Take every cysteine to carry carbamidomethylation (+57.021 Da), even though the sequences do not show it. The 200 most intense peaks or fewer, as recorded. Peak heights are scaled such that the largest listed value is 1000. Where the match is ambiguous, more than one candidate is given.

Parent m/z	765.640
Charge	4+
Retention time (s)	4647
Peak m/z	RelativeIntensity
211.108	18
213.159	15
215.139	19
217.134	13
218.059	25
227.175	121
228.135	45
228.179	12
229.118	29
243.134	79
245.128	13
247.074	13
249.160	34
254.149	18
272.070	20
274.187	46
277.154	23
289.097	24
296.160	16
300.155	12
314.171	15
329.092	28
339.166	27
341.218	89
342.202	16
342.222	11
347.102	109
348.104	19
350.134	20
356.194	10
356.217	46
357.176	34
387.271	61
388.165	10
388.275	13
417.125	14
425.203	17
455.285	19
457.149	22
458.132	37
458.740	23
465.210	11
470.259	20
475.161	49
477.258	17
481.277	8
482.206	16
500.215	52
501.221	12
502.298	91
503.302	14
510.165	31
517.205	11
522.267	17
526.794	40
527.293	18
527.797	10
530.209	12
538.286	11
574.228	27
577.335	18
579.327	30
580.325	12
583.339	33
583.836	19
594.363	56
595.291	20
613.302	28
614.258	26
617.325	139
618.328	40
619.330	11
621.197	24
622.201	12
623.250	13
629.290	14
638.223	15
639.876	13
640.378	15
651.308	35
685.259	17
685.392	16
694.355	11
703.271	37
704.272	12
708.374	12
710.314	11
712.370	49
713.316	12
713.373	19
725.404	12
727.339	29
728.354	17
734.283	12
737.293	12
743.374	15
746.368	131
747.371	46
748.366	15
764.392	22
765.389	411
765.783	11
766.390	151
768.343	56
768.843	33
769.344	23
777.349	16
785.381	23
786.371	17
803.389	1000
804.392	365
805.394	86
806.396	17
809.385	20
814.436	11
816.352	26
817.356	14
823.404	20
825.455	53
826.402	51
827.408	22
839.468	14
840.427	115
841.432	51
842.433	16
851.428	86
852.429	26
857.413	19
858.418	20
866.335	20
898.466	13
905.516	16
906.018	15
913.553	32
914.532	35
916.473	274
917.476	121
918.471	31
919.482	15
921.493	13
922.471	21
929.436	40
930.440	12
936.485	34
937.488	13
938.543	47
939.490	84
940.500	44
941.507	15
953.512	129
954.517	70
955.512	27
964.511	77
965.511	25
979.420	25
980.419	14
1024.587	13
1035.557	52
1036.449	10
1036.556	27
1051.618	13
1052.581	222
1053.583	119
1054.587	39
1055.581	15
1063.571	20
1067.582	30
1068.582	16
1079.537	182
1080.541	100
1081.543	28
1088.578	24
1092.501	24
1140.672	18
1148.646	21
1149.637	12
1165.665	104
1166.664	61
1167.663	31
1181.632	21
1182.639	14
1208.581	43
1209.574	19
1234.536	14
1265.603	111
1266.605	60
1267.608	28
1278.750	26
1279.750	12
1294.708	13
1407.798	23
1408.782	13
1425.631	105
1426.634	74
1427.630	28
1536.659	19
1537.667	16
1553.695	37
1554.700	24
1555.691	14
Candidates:
1) LINPGVMDLVLIEVQCGEYLGEDDIVR: 0.99
Formula: C134H219N33O44S2; Calculated monoisotopic mass: 3058.5355 Da; Share of listed intensity explained: 69%; From protein: mannose-1-phosphate guanylyltransferase (manC2, Q0K7P0); Protein's organism: Cupriavidus necator; Neutral mass: 3058.531 Da
Ions assigned: 274.187: y2 +VR; 387.271: y3 +I; 502.298: y4 +D; 617.325: y5 +D; 746.368: y6 +E; 803.389: y7 +G; 916.473: y8 +L; 458.740: y8++; 1079.537: y9 +Y; 1208.581: y10 +E; 1265.603: y11 +G; 1425.631: y12 +C; 713.316: y12++; 1553.695: y13 +Q; 777.349: y13++; 227.175: b2 +LI; 341.218: b3 +N; 594.363: b6 +PGV; 725.404: b7 +M; 840.427: b8 +D; 953.512: b9 +L; 1052.581: b10 +V; 1165.665: b11 +L; 1278.750: b12 +I; 1407.798: b13 +E; 728.354: y6-H2O; 785.381: y7-H2O; 898.466: y8-H2O; 1536.659: y13-NH3; 768.343: y13-H2O++; 577.335: b6-NH3; 708.374: b7-NH3; 823.404: b8-NH3; 936.485: b9-NH3; 1035.557: b10-NH3; 1148.646: b11-NH3; 1024.587: a10; 213.159: int(LV); 215.139: int(IE-CO); 218.059: int(CG); 228.135: int(IN); 229.118: int(DL); 243.134: int(IE); 247.074: int(MD); 249.160: int(YL-CO); 254.149: int(PGV); 277.154: int(YL); 289.097: int(QC); 300.155: int(LGE); 329.092: int(CGE-H2O); 339.166: int(EVQ-H2O); 342.202: int(IEV); 347.102: int(CGE); 350.134: int(GEY); 356.217: int(LIE); 357.176: int(EVQ); 388.165: int(VQC); 417.125: int(GEDD); 455.285: int(VLIE); 470.259: int(IEVQ); 475.161: int(QCGE); 500.215: int(PGVMD); 510.165: int(CGEY); 517.205: int(EVQC); 613.302: int(PGVMDL); 228.179: b2 isotope; 342.222: b3 isotope; 348.104: int(CGE) isotope; 388.275: y3 isotope; 501.221: int(PGVMD) isotope; 503.302: y4 isotope; 618.328: y5 isotope; 619.330: y5 2nd isotope; 747.371: y6 isotope; 768.843: y13-H2O++ isotope; 769.344: y13-H2O++ 2nd isotope; 804.392: y7 isotope; 805.394: y7 2nd isotope; 806.396: y7 3rd isotope; 841.432: b8 isotope; 842.433: b8 2nd isotope; 917.476: y8 isotope; 937.488: b9-NH3 isotope; 954.517: b9 isotope; 955.512: b9 2nd isotope; 1036.556: b10-NH3 isotope; 1053.583: b10 isotope; 1054.587: b10 2nd isotope; 1055.581: b10 3rd isotope; 1080.541: y9 isotope; 1081.543: y9 2nd isotope; 1166.664: b11 isotope; 1167.663: b11 2nd isotope; 1209.574: y10 isotope; 1266.605: y11 isotope; 1267.608: y11 2nd isotope; 1279.750: b12 isotope; 1426.634: y12 isotope; 1427.630: y12 2nd isotope; 1537.667: y13-NH3 isotope; 1554.700: y13 isotope; 1555.691: y13 2nd isotope

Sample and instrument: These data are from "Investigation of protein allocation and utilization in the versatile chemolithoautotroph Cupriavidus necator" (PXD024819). The sample was taken from Cupriavidus necator H16. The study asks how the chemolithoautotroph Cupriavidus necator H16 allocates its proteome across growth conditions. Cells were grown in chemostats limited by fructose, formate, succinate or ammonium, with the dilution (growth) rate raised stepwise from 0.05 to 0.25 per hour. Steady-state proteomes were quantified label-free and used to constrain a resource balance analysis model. Proteins were subjected to digestion with trypsin. Note that the data were acquired on Q Exactive HF with HCD fragmentation.